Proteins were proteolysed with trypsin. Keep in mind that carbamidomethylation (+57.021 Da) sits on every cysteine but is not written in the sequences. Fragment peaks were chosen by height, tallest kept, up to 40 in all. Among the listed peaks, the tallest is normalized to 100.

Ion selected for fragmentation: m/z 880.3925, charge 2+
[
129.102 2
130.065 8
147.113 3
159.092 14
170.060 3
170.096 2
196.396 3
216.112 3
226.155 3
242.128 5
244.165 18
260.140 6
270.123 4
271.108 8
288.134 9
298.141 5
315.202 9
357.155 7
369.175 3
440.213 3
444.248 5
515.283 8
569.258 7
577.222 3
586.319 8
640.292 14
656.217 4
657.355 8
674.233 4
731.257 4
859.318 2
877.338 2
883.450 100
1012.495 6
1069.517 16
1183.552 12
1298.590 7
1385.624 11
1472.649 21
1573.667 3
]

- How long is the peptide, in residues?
  A total of 17 residues.

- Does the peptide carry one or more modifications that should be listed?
  No.

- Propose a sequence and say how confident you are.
  WTSSDNGEPEAAAEAPK 99%

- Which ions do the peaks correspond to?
  m/z 883.45: y9
m/z 1472.65: y15
m/z 244.17: y2
m/z 1069.52: y11
m/z 159.09: Imm-W
m/z 1183.55: y12
m/z 1385.62: y14
m/z 288.13: b2
m/z 315.20: y3
m/z 586.32: y6
m/z 657.36: y7
m/z 515.28: y5
m/z 1298.59: y13
m/z 569.26: PEAAAE internal
m/z 357.16: b3-H2O
m/z 260.14: a2
m/z 1012.50: y10
m/z 298.14: PEA internal
m/z 444.25: y4
m/z 674.23: b6-NH3
m/z 731.26: b7-NH3
m/z 270.12: b2-H2O
m/z 577.22: b5
m/z 440.21: PEAAA internal
m/z 147.11: y1
m/z 369.18: PEAA internal
m/z 226.16: y2-H2O
m/z 877.34: b8
m/z 129.10: y1-H2O
m/z 859.32: b8-H2O